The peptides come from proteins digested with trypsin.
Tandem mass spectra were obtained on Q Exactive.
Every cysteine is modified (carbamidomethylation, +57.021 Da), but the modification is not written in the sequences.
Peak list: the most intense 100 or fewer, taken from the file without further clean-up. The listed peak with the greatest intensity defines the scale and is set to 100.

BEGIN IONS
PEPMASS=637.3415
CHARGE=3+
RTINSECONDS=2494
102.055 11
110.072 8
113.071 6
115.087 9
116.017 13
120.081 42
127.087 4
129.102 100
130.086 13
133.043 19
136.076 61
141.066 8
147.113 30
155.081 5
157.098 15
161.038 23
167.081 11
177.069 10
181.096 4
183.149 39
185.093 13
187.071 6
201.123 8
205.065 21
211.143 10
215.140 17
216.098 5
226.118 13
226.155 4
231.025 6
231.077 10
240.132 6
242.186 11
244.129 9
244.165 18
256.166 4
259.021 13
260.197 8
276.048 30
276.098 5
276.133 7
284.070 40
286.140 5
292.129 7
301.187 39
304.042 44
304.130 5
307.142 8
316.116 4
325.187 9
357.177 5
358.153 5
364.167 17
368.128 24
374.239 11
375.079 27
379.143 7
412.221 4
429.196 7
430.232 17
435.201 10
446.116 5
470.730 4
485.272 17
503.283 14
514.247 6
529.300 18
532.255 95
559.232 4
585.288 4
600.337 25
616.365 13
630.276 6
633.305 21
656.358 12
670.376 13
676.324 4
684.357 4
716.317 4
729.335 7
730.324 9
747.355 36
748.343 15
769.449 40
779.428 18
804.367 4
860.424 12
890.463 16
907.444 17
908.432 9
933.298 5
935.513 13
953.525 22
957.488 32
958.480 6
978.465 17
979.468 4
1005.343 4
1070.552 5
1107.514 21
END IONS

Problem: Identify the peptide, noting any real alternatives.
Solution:
1. IKLEGEVPSPINTPAGCK, 99%

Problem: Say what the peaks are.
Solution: {"129.10": "y1-H2O", "532.26": "y5", "769.45": "b7", "747.36": "y7", "957.49": "y9", "147.11": "y1", "953.53": "b9", "633.31": "y6", "133.04": "imm. C(cam)", "364.17": "y3", "890.46": "y17-NH3++", "670.38": "b6", "226.12": "int(PAG)", "935.51": "b9-H2O", "130.09": "y1-NH3", "860.42": "y8", "242.19": "b2", "102.06": "imm. E", "435.20": "y4", "730.32": "y7-NH3", "325.19": "int(PIN)", "307.14": "y2", "429.20": "int(LEGE)", "729.34": "y7-H2O", "514.25": "y10-NH3++", "286.14": "int(GEV)", "676.32": "y13-H2O++", "470.73": "y9-NH3++", "412.22": "int(SPIN)", "316.12": "int(EGE)"}
Looks chimeric with: M[+15.9949]GYQYIENLK (2+), giving b2 205.07, y2 260.20, b3 368.13, y3 374.24, y4 503.28, y5 616.37, y6 779.43, y8 1070.55